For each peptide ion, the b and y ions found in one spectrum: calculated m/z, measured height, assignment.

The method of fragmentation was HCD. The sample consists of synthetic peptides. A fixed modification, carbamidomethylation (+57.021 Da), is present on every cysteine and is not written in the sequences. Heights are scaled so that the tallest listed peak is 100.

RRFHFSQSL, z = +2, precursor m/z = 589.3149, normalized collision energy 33
110.071 8 immonium H
132.102 19 y(1)
219.134 16 y(2)
299.172 12 b(4)++
313.210 14 b(2)
372.706 14 b(5)++
416.222 32 b(6)++
480.252 41 b(7)++
523.768 38 b(8)++
581.293 100 y(5)
865.420 9 y(7)

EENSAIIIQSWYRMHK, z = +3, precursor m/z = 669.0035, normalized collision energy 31
147.113 12 y(1)
259.092 16 b(2)
284.172 7 y(2)
373.135 1 b(3)
415.212 3 y(3)
460.167 2 b(4)
568.277 20 y(8)++
571.313 6 y(4)
624.819 54 y(9)++
681.361 100 y(10)++
734.377 9 y(5)
737.903 85 y(11)++
773.422 49 y(12)++
816.938 33 y(13)++
873.959 38 y(14)++
920.456 8 y(6)
938.480 4 y(15)++
1007.488 24 y(7)
1135.547 18 y(8)
1248.631 10 y(9)
1361.715 5 y(10)

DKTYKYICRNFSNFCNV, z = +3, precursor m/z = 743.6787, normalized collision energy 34
118.086 24 y(1)
173.092 14 b(3)++
232.129 43 y(2)
244.129 40 b(2)
345.177 29 b(3)
392.160 16 y(3)
508.240 20 b(4)
614.811 6 b(9)++
636.335 17 b(5)
671.832 7 b(10)++
745.366 14 b(11)++
788.882 32 b(12)++
799.398 8 b(6)
845.904 100 b(13)++
919.438 43 b(14)++
999.453 11 b(15)++
1056.475 14 b(16)++